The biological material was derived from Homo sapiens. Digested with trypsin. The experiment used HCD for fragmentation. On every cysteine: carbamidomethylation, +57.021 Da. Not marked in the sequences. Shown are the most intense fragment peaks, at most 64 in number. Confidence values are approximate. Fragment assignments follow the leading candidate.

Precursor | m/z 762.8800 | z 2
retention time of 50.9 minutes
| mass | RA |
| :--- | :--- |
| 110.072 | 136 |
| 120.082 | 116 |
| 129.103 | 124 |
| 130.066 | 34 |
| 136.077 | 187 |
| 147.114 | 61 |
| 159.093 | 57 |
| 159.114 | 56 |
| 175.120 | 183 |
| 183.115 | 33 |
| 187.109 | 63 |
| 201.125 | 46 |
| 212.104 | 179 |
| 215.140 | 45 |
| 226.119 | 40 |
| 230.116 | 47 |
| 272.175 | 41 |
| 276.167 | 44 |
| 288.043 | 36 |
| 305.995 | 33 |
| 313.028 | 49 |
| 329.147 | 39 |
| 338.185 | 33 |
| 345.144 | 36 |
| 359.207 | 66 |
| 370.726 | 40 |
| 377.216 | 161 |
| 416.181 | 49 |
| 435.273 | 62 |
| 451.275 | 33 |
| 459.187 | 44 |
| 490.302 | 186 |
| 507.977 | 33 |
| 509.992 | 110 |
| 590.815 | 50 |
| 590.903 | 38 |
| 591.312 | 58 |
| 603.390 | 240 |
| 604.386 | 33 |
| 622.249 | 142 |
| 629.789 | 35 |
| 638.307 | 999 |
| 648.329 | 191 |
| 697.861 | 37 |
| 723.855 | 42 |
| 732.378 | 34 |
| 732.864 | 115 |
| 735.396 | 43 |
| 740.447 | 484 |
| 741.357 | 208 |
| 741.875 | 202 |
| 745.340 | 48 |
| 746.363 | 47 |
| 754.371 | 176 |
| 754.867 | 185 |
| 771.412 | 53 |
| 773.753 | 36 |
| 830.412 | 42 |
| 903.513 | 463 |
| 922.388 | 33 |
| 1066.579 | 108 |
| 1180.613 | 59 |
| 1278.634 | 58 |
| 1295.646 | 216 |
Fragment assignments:
  175.12 y1
  276.17 y2
  377.22 y3
  490.30 y4
  603.39 y5
  740.45 y6
  370.73 y6(2+)
  903.51 y7
  1066.58 y8
  1180.61 y9
  590.82 y9(2+)
  1295.65 y10
  648.33 y10(2+)
  697.86 y11(2+)
  230.12 b2
  345.14 b3
  459.19 b4
  622.25 b5
  922.39 b7
  359.21 y3-H2O
  1278.63 y10-NH3
  212.10 b2-H2O
  754.37 p-NH3(2+)
  215.14 internal LT
  329.15 internal VDN
  110.07 imm H
  136.08 imm Y
  591.31 y9(2+) isotope
  754.87 p-NH3(2+) isotope
Putative IDs:
* (+43.01)-SVDNYYHLLTTR (very strong)
Modified residues: carbamylation on the N-terminus; Elemental formula: C67H101N19O22; Theoretical neutral mass: 1523.7369 Da; Observed mass: 1523.745 Da; Order not fixed by the main ion series: none